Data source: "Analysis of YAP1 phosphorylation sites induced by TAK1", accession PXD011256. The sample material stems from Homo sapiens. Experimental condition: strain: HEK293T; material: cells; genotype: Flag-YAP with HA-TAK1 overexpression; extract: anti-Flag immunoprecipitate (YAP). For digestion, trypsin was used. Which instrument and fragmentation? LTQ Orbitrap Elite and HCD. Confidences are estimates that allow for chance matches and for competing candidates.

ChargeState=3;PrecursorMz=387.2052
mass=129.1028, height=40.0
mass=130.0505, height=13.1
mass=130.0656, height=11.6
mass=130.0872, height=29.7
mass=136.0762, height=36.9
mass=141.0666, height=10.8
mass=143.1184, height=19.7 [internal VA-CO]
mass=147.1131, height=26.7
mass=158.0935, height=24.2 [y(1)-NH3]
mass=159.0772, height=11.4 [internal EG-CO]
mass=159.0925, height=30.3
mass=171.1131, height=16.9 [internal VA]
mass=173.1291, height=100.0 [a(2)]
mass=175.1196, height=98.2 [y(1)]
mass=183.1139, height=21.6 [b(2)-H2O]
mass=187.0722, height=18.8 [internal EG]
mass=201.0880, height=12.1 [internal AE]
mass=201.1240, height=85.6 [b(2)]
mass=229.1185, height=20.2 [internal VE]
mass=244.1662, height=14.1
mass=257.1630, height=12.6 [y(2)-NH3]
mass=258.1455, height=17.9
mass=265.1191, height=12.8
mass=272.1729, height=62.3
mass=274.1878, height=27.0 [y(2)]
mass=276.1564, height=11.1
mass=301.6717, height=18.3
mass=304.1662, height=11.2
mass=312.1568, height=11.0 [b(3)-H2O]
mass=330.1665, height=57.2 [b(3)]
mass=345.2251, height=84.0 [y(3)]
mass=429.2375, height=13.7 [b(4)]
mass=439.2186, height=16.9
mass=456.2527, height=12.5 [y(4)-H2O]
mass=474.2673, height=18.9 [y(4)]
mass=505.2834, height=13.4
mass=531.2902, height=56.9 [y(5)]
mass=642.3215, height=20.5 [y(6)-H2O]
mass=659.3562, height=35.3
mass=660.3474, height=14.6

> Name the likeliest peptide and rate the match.
TVEVAEGEAVR
How sure: 99%

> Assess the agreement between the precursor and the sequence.
m/z (calc) = 387.2033; error = +4.9 ppm.

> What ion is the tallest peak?
What appears at m/z 173.1291 is a(2), namely the first 2 residues (TV), charge 1+, minus CO.

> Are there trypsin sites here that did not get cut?
No missed sites.

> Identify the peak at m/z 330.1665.
For m/z 330.1665, the assignment is b(3): the first 3 residues (TVE), charge 1+.